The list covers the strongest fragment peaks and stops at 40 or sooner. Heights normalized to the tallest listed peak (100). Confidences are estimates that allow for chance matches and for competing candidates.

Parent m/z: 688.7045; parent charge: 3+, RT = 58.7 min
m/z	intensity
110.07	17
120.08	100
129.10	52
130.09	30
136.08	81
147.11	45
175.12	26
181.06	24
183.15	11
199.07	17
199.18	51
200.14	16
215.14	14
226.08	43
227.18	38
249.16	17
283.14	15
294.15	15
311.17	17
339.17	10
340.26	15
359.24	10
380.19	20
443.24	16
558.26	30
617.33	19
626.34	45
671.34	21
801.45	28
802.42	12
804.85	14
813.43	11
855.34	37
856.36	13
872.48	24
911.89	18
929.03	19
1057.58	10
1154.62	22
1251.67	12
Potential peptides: {"IILATDADPPGQALAEELAR": "high"}
Mods: none
Monoisotopic mass: 2063.0899 Da
Mass error: +0.9 ppm
Bond coverage: 10 of 19
Measured neutral mass: 2063.092 Da
Residues whose order the peaks leave open: A4-D8, G11-Q12, L14-A15, L18-A19
Annotation:
- y1, 175.12
- y3, 359.24
- y5, 617.33
- y7, 801.45
- y8, 872.48
- y10, 1057.58
- y11, 1154.62
- y12, 1251.67
- y12++, 626.34
- b2, 227.18
- b3, 340.26
- b8, 813.43
- y6-NH3, 671.34
- a2, 199.18
- int(PGQ), 283.14
- int(PPGQ), 380.19

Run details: The specimen is from Triticum aestivum. Conditions of this sample: material: protoplasts; genotype: transient expression of TaSGT1-GFP; treatment: bait TaSGT1-GFP; time: 16 h after transfection; extract: immunoprecipitation eluate. Peptides were generated by digestion with trypsin. Fragmentation type: HCD.